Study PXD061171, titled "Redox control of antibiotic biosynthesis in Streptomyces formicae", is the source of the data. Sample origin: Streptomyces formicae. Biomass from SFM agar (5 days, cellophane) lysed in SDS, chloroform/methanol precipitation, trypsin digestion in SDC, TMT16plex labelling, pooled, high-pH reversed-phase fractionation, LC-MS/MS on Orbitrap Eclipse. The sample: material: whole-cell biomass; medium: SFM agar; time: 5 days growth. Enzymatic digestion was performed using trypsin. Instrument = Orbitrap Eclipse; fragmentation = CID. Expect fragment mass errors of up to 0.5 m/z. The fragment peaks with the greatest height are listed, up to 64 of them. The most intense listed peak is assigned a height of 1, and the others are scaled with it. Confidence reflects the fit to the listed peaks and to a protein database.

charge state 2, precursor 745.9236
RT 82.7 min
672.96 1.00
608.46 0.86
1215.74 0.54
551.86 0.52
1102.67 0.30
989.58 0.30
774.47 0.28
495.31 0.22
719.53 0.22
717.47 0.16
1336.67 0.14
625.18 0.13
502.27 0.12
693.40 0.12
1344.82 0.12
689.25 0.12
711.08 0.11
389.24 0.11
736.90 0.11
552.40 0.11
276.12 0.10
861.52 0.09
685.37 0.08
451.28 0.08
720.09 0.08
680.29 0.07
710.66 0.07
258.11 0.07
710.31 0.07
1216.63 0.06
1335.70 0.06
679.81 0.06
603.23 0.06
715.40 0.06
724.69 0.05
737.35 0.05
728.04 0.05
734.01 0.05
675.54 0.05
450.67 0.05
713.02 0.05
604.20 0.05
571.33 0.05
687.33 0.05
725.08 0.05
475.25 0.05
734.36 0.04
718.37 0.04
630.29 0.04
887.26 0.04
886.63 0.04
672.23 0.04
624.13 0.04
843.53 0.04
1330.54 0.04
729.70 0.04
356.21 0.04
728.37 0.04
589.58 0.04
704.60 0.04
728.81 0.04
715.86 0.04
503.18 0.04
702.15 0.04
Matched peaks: 276.12: y2 +EQ, 389.24: y3 +L, 502.27: y4 +L, 630.29: y6 +GA, 717.47: y7 +S, 475.25: b2 +[TMTpro]-AV, 675.54: b4 +EA, 774.47: b5 +V, 861.52: b6 +S, 989.58: b8 +GA, 1102.67: b9 +L, 1215.74: b10 +L, 1344.82: b11 +E, 258.11: y2-H2O, 843.53: b6-H2O, 736.90: parent-H2O 2+, 503.18: y4 13C, 718.37: y7 13C, 1216.63: b10 13C
Plausible peptides: {"[TMTpro]-AVEAVSGALLEQ": "confident, 99%"}
Molecular formula: C59[13C]7H112N14[15N]2O22
Calculated mass: 1489.8313 Da
Precursor error: +0.9 ppm
Matched intensity: 33%
Source protein: Chaperonin GroEL (groEL, A0A291QB28)
Position in protein: 122-133
Protein's organism: Streptomyces formicae
Measured neutral mass: 1489.833 Da
Termini: one end was not made by the enzyme
Order not shown by the fragments: A1-V2, E3-A4, G7-A8